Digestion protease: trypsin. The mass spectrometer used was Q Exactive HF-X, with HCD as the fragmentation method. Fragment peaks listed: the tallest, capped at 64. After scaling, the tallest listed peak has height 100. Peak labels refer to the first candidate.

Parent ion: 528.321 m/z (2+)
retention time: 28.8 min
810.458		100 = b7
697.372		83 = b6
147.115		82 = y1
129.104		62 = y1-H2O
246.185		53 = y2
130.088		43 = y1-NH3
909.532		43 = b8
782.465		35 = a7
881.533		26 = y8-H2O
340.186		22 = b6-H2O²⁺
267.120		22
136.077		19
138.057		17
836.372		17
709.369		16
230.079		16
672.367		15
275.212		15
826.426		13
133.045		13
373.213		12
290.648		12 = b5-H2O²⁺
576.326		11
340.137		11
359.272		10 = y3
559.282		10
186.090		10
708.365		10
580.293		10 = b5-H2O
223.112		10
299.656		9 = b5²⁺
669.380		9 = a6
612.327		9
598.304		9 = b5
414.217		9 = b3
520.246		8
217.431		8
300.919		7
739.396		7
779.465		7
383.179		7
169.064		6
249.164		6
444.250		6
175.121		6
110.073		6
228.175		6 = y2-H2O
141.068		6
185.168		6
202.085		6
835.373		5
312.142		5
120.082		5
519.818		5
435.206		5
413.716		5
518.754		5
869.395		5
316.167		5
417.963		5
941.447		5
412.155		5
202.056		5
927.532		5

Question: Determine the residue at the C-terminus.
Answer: Residue: lysine (K).

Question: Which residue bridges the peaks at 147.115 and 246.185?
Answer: The gap equals 99.070 and corresponds to valine (V), which has a residue mass of 99.068.

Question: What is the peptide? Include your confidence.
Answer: REQPSVIVK
Estimated probability: 0.99
Runners-up: none in contention

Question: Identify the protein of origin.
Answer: Ribosomal RNA small subunit methyltransferase A (rsmA, A0AAW9JXE1, Carnobacterium maltaromaticum), residues 213 to 221.

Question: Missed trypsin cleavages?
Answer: The peptide has 1, after R1.

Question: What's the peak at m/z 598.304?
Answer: m/z: 598.304 | Ion: b5 | Description: the first 5 residues (REQPS), charge 1+

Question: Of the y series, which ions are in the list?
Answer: y1, y2 and y3.